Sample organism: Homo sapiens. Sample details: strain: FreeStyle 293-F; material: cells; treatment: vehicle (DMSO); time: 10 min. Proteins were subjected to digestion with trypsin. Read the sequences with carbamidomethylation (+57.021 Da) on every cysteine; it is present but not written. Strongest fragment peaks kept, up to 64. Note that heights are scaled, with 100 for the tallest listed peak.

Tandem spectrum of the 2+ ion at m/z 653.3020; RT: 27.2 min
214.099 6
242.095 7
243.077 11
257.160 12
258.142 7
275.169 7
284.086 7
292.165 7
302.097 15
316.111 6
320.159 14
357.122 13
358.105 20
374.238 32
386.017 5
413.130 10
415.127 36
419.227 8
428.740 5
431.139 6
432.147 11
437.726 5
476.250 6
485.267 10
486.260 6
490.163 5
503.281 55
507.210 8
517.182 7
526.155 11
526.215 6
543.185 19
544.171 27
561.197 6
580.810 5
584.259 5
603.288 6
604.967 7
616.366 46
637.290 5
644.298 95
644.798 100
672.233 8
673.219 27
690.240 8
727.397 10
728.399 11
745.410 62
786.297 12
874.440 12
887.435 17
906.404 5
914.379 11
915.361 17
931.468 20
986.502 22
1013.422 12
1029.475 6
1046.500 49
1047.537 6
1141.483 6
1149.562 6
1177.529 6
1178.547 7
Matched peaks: 242.095 -> b2-H2O; 243.077 -> b2-NH3; 257.160 -> y2-H2O; 258.142 -> y2-NH3; 275.169 -> y2; 284.086 -> DGE-H2O internal; 302.097 -> DGE internal; 316.111 -> GEE internal; 357.122 -> b3-H2O; 358.105 -> b3-NH3; 374.238 -> y3; 415.127 -> b4-NH3; 431.139 -> DGEE internal; 432.147 -> b4; 437.726 -> y7(2+); 485.267 -> y4-H2O; 486.260 -> y4-NH3; 503.281 -> y4; 543.185 -> b5-H2O; 544.171 -> b5-NH3; 561.197 -> b5; 616.366 -> y5; 644.298 -> p-H2O(2+); 644.798 -> p-NH3(2+); 672.233 -> b6-H2O; 673.219 -> b6-NH3; 690.240 -> b6; 727.397 -> y6-H2O; 745.410 -> y6; 786.297 -> b7-NH3; 874.440 -> y7; 931.468 -> y8; 1013.422 -> b9-H2O; 1029.475 -> y9-NH3; 1046.500 -> y9; 1141.483 -> b10-H2O; 1177.529 -> y10
Best match: QMDGEEIEVQK
Certainty: near certain, 99%
Close rivals: nothing close
Elemental formula: C53H88N14O22S
Calculated mass: 1304.5918 Da
Precursor error: -1.8 ppm
Matched intensity: 78%